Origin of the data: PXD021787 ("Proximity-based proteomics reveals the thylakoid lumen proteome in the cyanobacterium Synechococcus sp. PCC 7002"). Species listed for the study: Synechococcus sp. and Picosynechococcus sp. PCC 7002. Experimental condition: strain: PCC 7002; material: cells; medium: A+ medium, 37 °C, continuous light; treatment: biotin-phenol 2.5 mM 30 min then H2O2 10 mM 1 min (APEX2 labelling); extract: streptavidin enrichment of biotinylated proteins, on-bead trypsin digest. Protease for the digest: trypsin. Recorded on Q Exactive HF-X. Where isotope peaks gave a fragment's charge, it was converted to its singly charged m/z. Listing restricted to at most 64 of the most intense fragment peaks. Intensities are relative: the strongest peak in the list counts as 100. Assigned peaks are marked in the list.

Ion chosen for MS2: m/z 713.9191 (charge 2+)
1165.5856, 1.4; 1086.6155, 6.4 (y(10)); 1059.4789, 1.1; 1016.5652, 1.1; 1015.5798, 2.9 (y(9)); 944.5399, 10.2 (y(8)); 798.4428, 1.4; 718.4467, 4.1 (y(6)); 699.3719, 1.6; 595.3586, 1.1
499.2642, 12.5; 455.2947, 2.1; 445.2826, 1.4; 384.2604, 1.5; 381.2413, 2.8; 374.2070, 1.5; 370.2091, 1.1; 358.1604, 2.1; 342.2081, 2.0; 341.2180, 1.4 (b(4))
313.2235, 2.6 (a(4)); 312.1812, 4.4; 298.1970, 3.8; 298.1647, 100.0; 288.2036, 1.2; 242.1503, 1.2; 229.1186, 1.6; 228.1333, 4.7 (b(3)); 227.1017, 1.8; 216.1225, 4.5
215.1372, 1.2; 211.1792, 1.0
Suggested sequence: GLGIAAPEPLYVVK
Estimated confidence: 0.90
Other contenders: none in contention
Modifications: none | Theoretical neutral mass: 1425.8232 Da | Mass error: +0.3 ppm | Matched intensity: 17% | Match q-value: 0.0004 | Protein: tRNA-specific 2-thiouridylase MnmA (mnmA, B1XM11) | Residues: 240-253 | Neutral mass: 1425.824 Da | Residues whose order the peaks leave open: G1-G3, P7-E8, P9-K14